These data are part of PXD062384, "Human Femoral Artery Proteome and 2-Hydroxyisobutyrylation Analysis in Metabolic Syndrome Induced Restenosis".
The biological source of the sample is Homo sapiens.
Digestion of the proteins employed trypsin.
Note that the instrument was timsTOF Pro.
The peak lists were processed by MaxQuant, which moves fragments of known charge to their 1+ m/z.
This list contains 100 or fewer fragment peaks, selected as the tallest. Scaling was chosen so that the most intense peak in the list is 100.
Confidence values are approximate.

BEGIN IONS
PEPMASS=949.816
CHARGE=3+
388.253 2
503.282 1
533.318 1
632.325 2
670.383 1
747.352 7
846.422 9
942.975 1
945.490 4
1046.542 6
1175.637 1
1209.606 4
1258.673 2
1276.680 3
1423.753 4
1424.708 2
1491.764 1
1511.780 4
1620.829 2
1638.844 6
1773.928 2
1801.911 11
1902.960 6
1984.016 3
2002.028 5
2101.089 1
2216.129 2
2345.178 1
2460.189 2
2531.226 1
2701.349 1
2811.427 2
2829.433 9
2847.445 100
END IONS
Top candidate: GKPIHHFLGTSTFSQYTVVDEN(+0.98)AVAK
Confidence in the match: near certain
Modified residues: deamidation on N22 | Elemental formula: C129H195N33O40 | Calculated mass: 2846.4239 Da | Intensity explained: 92% | Cleavages seen: 15 of 25 | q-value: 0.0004 | From protein: All-trans-retinol dehydrogenase [NAD(+)] ADH1B (ADH1B, P00325) | Protein's organism: Homo sapiens | Precursor neutral mass: 2846.426 Da | Stretches of unproven order: G1-H5, F7-S11, S14-Q15, V24-A25
Annotated peaks:
2847.445	prec
1801.911	b16
846.422	y8
747.352	y7
1638.844	b15
1046.542	y10
1902.960	b17
2002.028	b18
1423.753	b13
945.490	y9
1209.606	y11
1984.016	b18-H2O
1276.680	b12
632.325	y6
1620.829	b15-H2O
388.253	y4
1258.673	b12-H2O
2460.189	b22
2216.129	b20
1424.708	y13
503.282	y5
2701.349	b25
942.975	b17-H2O(2+)
2531.226	b23
533.318	b5
2345.178	b21
670.383	b6
2101.089	b19
1175.637	b11